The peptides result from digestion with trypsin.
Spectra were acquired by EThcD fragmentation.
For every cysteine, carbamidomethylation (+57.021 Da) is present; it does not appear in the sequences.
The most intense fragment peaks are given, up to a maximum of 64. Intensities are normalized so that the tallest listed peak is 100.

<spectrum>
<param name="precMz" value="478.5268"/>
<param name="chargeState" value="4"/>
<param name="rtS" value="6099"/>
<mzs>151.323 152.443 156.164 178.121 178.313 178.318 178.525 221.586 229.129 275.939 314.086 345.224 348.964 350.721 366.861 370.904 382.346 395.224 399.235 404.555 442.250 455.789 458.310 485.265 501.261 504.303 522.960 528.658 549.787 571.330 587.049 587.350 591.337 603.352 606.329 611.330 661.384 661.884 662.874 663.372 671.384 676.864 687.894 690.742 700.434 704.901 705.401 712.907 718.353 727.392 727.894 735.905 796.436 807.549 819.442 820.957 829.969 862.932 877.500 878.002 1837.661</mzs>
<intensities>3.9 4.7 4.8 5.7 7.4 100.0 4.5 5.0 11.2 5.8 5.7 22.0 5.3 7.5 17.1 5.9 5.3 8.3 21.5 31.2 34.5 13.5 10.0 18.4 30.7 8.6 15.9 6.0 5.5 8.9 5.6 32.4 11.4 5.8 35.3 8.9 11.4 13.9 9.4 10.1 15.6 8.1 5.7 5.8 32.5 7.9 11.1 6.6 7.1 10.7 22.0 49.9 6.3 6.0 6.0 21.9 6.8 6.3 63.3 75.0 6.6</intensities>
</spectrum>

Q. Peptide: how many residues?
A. A total of 17 residues.

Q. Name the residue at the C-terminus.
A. R, that is, arginine.

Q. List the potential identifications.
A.
  HVLHSLDAQPLLELGLR (confidence 99%)

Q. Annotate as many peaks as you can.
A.
ion	m/z
y3+	345.22
y4+	458.31
y5+	587.35
y6+	700.43
y6++	350.72
y8++	455.79
y13++	712.91
z5+	571.33
z12++	661.38
z13++	704.90
z15++	829.97
b9++	501.26
b10++	549.79
b10+++	366.86
b11++	606.33
b11+++	404.56
b12++	662.87
b12+++	442.25
b13++	727.39
b13+++	485.27
b14+++	522.96
c4+	504.30
c5+	591.34
c7+	819.44
c12++	671.38
c13++	735.91
c15++	820.96
c16++	877.50
z12++ M+1	661.88
b12++ M+1	663.37
z13++ M+1	705.40
c16++ M+1	878.00

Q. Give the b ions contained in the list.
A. b9, b10, b11, b12, b13 and b14.

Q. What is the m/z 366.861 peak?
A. Identity of m/z 366.861: b10+++ - the first 10 residues (HVLHSLDAQP), charge 3+.

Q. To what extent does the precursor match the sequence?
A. m/z calculated: 478.5257. Resulting error: +2.3 ppm.